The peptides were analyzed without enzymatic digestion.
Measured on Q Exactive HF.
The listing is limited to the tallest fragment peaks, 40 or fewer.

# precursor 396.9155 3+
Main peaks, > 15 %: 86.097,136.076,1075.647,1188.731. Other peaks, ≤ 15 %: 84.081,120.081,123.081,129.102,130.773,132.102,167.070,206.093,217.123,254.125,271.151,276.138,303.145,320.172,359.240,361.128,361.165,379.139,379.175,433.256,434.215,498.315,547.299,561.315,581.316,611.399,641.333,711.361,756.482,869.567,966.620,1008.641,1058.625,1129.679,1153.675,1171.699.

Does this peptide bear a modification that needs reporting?
No, nothing to report.

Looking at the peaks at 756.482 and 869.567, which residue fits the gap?
The spacing of 113.085 matches leucine or isoleucine (L/I), whose residue mass is 113.084.

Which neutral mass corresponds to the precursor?
1187.725 Da, the result of (m/z minus 1.00728) times 3.

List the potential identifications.
YRLQLRARL
Posterior probability: 99%

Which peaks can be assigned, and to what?
86.097 imm(L/I), 132.102 y1, 136.076 imm(Y), 303.145 b2-NH3, 320.172 b2, 359.240 y3, 433.256 b3, 498.315 y4-NH3, 561.315 b4, 611.399 y5-NH3, 756.482 y6, 869.567 y7, 1008.641 y8-NH3, 1188.731 precursor

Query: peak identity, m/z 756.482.
m/z 756.482 = y6; the last 6 residues (QLRARL), charge 1+.

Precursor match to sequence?
Theoretical m/z = 396.9156, thus error = -0.4 ppm.